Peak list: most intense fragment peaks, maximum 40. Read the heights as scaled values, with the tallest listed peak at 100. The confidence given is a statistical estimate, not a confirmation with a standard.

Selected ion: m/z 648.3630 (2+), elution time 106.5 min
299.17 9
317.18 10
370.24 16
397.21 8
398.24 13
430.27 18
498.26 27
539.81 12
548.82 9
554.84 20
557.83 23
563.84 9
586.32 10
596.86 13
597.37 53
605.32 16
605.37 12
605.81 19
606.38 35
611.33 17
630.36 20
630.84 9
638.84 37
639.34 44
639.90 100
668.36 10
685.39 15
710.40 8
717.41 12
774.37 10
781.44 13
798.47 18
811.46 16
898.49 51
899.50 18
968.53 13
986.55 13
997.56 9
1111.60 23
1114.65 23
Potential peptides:
1) LANVSTVLTSKY [99%]
Elemental formula: C58H98N14O19; Mass error: -1.4 ppm; Matched intensity: 48%; Bonds covered: 10 of 11; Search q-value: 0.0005; Source protein: Hemoglobin subunit alpha (HBA, P01966); Residues: 130-141; Order taken from the database: L1-A2
Annotation: y8 at 898.49, y4 at 498.26, b11 at 1114.65, b11++ at 557.83, y10 at 1111.60, int(LTSK) at 430.27, b9 at 899.50, b8 at 798.47, y5 at 611.33, a4 at 370.24, y7 at 811.46, b7 at 685.39, b4 at 398.24, b10 at 986.55, b10-H2O at 968.53, b8-NH3 at 781.44, b7-NH3 at 668.36, int(TSK) at 317.18, b6 at 586.32, b3 at 299.17, y9 at 997.56, b11-H2O++ at 548.82, y3 at 397.21, y6 at 710.40

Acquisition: Biological source: Homo sapiens. The study profiles HLA class I and class II (HLA-DR) ligandomes of primary acute myeloid leukemia tumor samples and two AML cell lines to look for endogenous neoantigens from recurrent shared mutations such as NPM1. Thirteen patient PBMC samples were each measured three times with complementary acquisition methods on an Orbitrap Elite, and the cell lines were measured on a Fusion Lumos. Experimental condition: material: peripheral blood mononuclear cells; clinical group: acute myeloid leukemia; extract: HLA-bound peptides (immunoprecipitation). The analysis was done without digesting the sample with a protease. Acquired with CID fragmentation.